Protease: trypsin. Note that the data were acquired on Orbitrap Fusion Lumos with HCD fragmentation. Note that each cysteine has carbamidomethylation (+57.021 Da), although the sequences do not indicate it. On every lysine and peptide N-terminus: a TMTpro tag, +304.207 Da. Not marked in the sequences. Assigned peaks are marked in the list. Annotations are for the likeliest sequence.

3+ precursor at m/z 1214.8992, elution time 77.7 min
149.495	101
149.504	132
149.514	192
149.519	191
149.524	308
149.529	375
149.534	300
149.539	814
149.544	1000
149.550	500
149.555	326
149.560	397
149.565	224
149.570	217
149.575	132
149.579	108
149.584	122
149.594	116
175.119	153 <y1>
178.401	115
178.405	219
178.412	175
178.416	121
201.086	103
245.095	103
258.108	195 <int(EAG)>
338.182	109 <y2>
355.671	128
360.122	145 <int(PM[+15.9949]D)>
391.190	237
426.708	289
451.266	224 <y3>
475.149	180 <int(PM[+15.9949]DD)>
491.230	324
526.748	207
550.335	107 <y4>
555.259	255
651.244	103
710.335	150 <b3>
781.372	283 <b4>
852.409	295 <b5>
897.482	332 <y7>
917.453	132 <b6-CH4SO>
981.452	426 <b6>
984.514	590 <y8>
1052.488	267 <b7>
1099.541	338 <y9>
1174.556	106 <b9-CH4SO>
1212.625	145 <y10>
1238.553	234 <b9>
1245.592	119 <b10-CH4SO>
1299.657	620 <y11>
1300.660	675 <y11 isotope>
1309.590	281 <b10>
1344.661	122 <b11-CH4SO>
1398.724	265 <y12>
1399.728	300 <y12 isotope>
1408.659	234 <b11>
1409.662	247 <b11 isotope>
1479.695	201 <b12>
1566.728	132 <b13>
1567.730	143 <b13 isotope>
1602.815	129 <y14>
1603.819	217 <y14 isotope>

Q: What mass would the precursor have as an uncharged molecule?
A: Mass (neutral) 3641.676 Da, computed as (m/z − 1.00728) × 3.

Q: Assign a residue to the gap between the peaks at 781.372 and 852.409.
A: The gap is 71.037, which matches alanine (A), residue mass 71.037.

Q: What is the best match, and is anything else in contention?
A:
1. EEM[+15.9949]AAEAGEAVASPM[+15.9949]DDGFVSLDSPSYVLYR (confident)

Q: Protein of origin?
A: Protein farnesyltransferase/geranylgeranyltransferase type-1 subunit alpha (FNTA, P49354), residues 37 to 67.

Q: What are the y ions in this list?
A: y1, y2, y3, y4, y7, y8, y9, y10, y11, y12 and y14.

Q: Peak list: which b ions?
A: b3, b4, b5, b6, b7, b9, b10, b11, b12 and b13.